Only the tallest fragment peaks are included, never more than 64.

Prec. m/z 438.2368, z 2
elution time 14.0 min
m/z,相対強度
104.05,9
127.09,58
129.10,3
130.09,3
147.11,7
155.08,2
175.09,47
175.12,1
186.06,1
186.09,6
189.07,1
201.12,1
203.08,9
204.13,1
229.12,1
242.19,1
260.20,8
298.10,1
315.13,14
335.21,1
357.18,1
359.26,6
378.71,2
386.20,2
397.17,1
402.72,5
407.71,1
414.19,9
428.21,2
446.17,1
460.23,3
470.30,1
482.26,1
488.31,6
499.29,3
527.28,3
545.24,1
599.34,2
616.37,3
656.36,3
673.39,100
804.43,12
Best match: AMGQEVLK [99%]
PTMs: none | Precursor mass error: +0.9 ppm | Matched intensity: 75% | Source protein: Signal recognition particle protein (ffh, B2UPS9) | Location: 59-66 | Stretches of unproven order: none
Explained peaks:
y1	147.11
y2	260.20
y3	359.26
y4	488.31
y5	616.37
y6	673.39
y7	804.43
y7^2	402.72
b2	203.08
y1-18	129.10
y1-17	130.09
y2-18	242.19
y4-18	470.30
y5-17	599.34
y6-17	656.36
a2	175.09
internal-GQ	186.09
internal-MG	189.07
internal-EV-28	201.12
internal-EV	229.12
internal-GQE	315.13
internal-QEV	357.18
internal-GQEV	414.19
internal-MGQE	446.17
M immonium	104.05

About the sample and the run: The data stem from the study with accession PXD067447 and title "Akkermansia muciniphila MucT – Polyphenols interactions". Taxonomy: Akkermansia muciniphila ATCC BAA-835. Recorded for this sample: strain: MucT (ATCC BAA-835); material: cells; medium: basal medium; treatment: vehicle control; time: 21 h. Proteins were subjected to digestion with trypsin. Instrument used: Orbitrap Exploris 480. Fragmentation used: HCD.